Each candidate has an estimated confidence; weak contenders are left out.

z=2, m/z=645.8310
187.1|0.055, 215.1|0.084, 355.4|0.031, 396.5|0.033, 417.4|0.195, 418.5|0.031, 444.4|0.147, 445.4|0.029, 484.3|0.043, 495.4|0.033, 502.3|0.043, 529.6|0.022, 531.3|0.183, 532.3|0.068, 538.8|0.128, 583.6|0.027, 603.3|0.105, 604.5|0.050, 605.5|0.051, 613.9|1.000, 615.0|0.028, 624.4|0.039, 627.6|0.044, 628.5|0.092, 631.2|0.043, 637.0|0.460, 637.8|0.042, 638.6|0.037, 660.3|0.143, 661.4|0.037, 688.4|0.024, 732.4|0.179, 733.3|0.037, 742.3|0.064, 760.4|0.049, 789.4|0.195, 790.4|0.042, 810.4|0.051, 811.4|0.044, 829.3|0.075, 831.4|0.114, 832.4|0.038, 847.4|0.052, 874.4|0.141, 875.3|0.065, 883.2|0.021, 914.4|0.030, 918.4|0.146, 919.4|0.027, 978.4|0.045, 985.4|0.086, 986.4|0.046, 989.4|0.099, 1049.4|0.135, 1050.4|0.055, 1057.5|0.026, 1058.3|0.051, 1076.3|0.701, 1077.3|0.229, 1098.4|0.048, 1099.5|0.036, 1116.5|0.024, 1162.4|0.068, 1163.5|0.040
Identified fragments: 531.3 y(5) | 660.3 y(6) | 789.4 y(7) | 918.4 y(8) | 989.4 y(9) | 495.4 y(9)(2+) | 1076.3 y(10) | 538.8 y(10)(2+) | 215.1 b(2) | 502.3 b(5) | 631.2 b(6) | 760.4 b(7) | 847.4 b(8) | 1057.5 b(10) | 484.3 b(5)-18 | 742.3 b(7)-18 | 829.3 b(8)-18 | 187.1 a(2) | 603.3 a(6) | 732.4 a(7) | 1116.5 a(11) | 637.0 precursor-18(2+) | 532.3 y(5) iso1 | 661.4 y(6) iso1 | 790.4 y(7) iso1 | 919.4 y(8) iso1 | 1077.3 y(10) iso1
Plausible peptides:
1) TISAEEESPLSK 0.90
PTMs: none
Formula: C54H91N13O23
Mass error: +9.6 ppm
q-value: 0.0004
Protein: Hypoxia up-regulated protein 1 (BEMITA_LOCUS5271, A0A9P0A9G0)
Protein positions: 551-562
Protein's organism: Bemisia tabaci

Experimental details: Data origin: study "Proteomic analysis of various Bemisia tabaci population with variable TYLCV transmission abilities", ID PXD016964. This one is from Bemisia tabaci. Conditions of this sample: material: whole adult insects; medium: cotton seedlings. Enzyme used for proteolysis: trypsin. Spectra were acquired on LTQ Orbitrap Velos. Fragment masses are of low resolution, good to about 0.5 m/z.